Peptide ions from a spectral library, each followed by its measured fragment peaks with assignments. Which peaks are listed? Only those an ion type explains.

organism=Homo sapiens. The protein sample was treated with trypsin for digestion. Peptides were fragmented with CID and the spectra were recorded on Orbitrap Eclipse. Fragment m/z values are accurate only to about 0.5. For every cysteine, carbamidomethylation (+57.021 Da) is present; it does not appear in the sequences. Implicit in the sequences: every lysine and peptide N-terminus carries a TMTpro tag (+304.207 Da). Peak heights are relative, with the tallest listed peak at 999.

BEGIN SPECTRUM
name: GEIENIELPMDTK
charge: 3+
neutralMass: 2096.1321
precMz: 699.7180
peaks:
448.4 978 [y5²⁺]
451.3 323 [y1]
452.3 74 [y1+i]
480.9 282 [b6²⁺]
504.9 235 [y6²⁺]
545.4 999 [b7²⁺]
552.5 259 [y2]
553.4 53 [y2+i]
569.5 95 [y7²⁺]
601.9 945 [b8²⁺]
604.4 74 [b3]
649.4 104 [y3-H2O]
650.4 129 [b9²⁺ or y3-NH3]
667.4 215 [y3]
668.4 118 [y3+i]
824.1 380 [b12²⁺]
847.5 84 [b5]
877.4 182 [y5-H2O]
878.4 97 [y5-H2O+i]
895.5 812 [y5]
896.5 306 [y5+i]
960.5 76 [b6]
1089.5 191 [b7]
1090.5 95 [b7+i]
1202.6 553 [b8]
1203.6 268 [b8+i]
END SPECTRUM
Estimated probability: 99%